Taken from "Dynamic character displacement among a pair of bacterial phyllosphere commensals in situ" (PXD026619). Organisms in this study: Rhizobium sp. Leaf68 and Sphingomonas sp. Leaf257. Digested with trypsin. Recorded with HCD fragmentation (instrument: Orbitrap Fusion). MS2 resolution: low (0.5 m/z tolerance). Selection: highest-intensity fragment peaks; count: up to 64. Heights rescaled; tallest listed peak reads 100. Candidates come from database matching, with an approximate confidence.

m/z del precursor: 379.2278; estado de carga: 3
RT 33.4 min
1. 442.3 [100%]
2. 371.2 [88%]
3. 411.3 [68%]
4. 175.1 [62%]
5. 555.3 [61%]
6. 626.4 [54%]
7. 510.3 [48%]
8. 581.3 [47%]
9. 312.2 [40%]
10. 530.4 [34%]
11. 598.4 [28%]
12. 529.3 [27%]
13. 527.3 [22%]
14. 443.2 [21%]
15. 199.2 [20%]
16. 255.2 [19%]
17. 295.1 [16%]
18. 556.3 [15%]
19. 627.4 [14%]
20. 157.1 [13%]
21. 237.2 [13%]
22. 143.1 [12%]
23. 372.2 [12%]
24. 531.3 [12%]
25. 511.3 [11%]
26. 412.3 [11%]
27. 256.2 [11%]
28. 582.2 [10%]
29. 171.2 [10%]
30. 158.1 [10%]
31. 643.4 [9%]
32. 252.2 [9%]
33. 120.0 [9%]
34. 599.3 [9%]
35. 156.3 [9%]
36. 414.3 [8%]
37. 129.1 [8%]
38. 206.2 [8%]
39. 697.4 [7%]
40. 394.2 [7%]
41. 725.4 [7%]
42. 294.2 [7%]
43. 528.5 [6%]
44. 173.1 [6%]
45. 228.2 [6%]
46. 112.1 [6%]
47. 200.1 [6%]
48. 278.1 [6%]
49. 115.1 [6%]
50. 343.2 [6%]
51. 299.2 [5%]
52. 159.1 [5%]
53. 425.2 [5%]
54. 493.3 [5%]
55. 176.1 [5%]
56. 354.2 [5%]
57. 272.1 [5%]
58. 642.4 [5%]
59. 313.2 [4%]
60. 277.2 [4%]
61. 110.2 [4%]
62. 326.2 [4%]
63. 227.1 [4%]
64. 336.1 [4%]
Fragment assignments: 175.1 y(1)+, 312.2 y(2)+, 411.3 y(3)+, 206.2 y(3)++, 510.3 y(4)+, 581.3 y(5)+, 371.2 b(3)+, 442.3 b(4)+, 555.3 b(5)+, 278.1 b(5)++, 626.4 b(6)+, 725.4 b(7)+, 295.1 y(2)-NH3+, 394.2 y(3)-NH3+, 493.3 y(4)-NH3+, 425.2 b(4)-NH3+, 129.1 a(1)+, 228.2 a(2)+, 343.2 a(3)+, 414.3 a(4)+, 157.1 y(1)-H2O+ or y(2)++, 110.2 imm H, 372.2 b(3)+ 13C, 412.3 y(3)+ 13C, 443.2 b(4)+ 13C, 511.3 y(4)+ 13C, 556.3 b(5)+ 13C, 582.2 y(5)+ 13C, 627.4 b(6)+ 13C
Match: RVDALAVVHR
ID confidence: high
Runners-up: none found
Mods: none; Chemical formula: C49H86N18O13; Share of listed intensity explained: 68%; Backbone bonds with an ion: 7 of 9; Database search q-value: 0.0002; Order not fixed by the main ion series: R1-D3